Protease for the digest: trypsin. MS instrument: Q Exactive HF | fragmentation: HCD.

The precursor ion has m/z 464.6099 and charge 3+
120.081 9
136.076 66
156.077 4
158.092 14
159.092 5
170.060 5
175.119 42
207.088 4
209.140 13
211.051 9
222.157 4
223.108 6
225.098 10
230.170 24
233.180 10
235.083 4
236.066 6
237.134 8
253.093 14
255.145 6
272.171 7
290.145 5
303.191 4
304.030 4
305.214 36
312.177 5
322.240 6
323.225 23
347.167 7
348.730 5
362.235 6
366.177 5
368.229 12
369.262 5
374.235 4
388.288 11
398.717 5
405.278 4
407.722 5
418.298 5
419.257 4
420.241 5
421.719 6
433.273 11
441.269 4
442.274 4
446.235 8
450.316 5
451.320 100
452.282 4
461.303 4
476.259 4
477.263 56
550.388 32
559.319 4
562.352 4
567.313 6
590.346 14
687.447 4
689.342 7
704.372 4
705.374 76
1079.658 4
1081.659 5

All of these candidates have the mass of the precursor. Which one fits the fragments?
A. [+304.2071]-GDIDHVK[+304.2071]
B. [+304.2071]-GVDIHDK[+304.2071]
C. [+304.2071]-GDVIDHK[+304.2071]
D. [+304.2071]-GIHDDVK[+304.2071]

A, i.e. [+304.2071]-GDIDHVK[+304.2071].

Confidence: firm, 99%
Ions assigned: whole tag (305.214), b1 (362.235), int(IDH) (366.177), b5++ (421.719), y1 (451.320), b2 (477.263), y2 (550.388), a3 (562.352), b3 (590.346), y3 (687.447), b4 (705.374)